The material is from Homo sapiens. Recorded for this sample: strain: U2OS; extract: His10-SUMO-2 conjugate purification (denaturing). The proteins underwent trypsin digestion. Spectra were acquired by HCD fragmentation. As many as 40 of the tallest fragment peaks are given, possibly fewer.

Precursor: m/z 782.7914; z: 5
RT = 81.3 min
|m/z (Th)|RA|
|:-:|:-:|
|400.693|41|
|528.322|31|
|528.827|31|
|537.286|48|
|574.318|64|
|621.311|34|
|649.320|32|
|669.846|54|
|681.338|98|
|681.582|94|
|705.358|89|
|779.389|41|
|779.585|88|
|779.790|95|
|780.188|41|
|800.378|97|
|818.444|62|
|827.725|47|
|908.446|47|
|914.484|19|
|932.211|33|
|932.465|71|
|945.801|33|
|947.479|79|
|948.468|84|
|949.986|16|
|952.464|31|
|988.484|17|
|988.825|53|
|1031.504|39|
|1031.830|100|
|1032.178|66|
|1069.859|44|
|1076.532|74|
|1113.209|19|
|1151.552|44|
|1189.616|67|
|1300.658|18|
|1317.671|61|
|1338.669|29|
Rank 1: NAQLLEEVRRREDSMADNSQHLQIEELMNALEK
P(correct): 0.90
Other candidates: nothing close
Modified residues: none
Chemical formula: C161H269N51O58S2
Calculated monoisotopic mass: 3908.9109 Da
Precursor mass error: +2.5 ppm
Explained intensity: 47%
Protein match: ERC protein 2 (ERC2, O15083)
Protein positions: 779-811
Observed mass: 3908.921 Da
Fragment annotation: b13+++ 537.286, y5 574.318, y6 705.358, parent-NH3^5 779.389, parent-NH3^5 isotope 779.585, parent-NH3^5 2nd isotope 779.790, y7 818.444, y8 947.479, b16++ 949.986, b25+++ 988.484, b25+++ isotope 988.825, b26+++ 1031.504, b26+++ isotope 1031.830, y9 1076.532, y10 1189.616, y11-NH3 1300.658, y11 1317.671